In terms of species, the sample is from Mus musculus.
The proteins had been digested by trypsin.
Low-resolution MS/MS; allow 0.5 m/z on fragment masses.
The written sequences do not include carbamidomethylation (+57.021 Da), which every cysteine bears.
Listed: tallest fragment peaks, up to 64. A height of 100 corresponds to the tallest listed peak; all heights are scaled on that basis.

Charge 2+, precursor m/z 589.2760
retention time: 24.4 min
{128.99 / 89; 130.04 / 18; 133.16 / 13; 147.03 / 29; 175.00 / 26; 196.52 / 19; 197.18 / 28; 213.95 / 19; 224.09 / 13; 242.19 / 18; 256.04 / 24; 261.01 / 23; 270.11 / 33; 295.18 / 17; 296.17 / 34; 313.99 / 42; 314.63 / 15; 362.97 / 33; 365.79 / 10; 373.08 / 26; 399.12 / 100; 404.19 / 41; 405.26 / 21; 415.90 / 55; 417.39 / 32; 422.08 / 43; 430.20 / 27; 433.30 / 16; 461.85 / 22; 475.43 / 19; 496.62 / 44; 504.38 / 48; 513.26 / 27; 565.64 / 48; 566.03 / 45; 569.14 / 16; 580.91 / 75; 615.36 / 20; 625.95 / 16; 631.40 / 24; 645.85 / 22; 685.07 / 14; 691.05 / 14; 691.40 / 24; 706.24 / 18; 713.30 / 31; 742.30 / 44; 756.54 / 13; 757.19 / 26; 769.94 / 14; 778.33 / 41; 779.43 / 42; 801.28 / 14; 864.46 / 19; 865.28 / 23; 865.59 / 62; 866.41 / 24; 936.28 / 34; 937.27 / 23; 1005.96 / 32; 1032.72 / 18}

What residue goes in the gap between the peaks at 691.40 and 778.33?
A difference of 86.93 is observed; it matches serine (S), residue mass 87.03.

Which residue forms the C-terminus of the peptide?
Arginine, written R.

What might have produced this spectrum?
QLASSSEAGDGR
Confidence: secure

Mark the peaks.
- y(1), 175.00
- a(2) or y(2)-H2O, 213.95
- b(2)-H2O, 224.09
- b(2), 242.19
- b(3)-H2O, 295.18
- b(3)-NH3, 296.17
- y(4), 404.19
- y(9)²⁺, 433.30
- y(5), 475.43
- y(7), 691.40
- y(8), 778.33
- y(9), 865.59
- y(9) isotope, 866.41
- y(10), 936.28
- y(10) isotope, 937.27

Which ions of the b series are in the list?
b2.

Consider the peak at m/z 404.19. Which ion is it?
For m/z 404.19, the assignment is y(4): the last 4 residues (GDGR), charge 1+.

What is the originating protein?
Protein HEG homolog 1 (Heg1, E9Q7X6), residues 397 to 408.

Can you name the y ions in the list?
y1, y4, y5, y7, y8, y9 and y10.